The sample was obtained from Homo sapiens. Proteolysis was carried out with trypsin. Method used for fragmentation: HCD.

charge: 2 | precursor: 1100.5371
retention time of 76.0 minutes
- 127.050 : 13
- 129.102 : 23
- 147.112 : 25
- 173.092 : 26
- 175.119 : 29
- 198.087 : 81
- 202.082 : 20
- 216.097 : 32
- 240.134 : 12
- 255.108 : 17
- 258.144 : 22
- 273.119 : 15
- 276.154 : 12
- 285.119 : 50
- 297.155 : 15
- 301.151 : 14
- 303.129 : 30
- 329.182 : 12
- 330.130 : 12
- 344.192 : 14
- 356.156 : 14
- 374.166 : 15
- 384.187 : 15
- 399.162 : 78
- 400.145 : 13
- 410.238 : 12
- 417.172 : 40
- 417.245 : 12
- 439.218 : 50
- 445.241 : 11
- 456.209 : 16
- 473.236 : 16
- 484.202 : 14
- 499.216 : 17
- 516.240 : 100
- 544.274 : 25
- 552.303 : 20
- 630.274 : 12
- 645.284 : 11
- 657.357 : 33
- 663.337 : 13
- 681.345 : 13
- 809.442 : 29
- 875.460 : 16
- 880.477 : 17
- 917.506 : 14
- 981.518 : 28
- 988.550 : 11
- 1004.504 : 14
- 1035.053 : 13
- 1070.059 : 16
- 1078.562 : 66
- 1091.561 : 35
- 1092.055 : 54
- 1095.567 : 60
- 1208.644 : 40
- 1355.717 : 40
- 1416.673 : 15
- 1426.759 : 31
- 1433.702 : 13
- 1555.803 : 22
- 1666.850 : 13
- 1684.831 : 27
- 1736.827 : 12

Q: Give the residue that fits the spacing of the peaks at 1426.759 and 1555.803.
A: Delta = 129.044; match: glutamate (E) (residue mass 129.043).

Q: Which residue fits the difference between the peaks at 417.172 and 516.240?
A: Subtraction gives 99.068, which matches the residue mass of valine (V) (99.068).

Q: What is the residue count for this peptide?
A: The peptide has 19 residues.

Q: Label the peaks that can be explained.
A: {"y1": 147.112, "y2": 276.154, "y3": 439.218, "y4": 552.303, "y5": 681.345, "y6": 809.442, "y7": 880.477, "y8": 981.518, "y9": 1095.567, "y10": 1208.644, "y11": 1355.717, "y12": 1426.759, "y13": 1555.803, "y14": 1684.831, "b2": 216.097, "b3": 303.129, "b4": 417.172, "b5": 516.240, "b6": 645.284, "y1-H2O": 129.102, "y2-H2O": 258.144, "y5-H2O": 663.337, "b2-H2O": 198.087, "b3-H2O": 285.119, "b4-H2O": 399.162, "b4-NH3": 400.145, "b5-NH3": 499.216, "int. TA": 173.092, "int. SN": 202.082, "int. ASN-H2O": 255.108, "int. ASN": 273.119, "int. SNV": 301.151, "int. INT": 329.182, "int. EEA": 330.130}

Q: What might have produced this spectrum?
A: [Carbamyl]-TASNVEEAFINTAKEIYEK (good, 90%)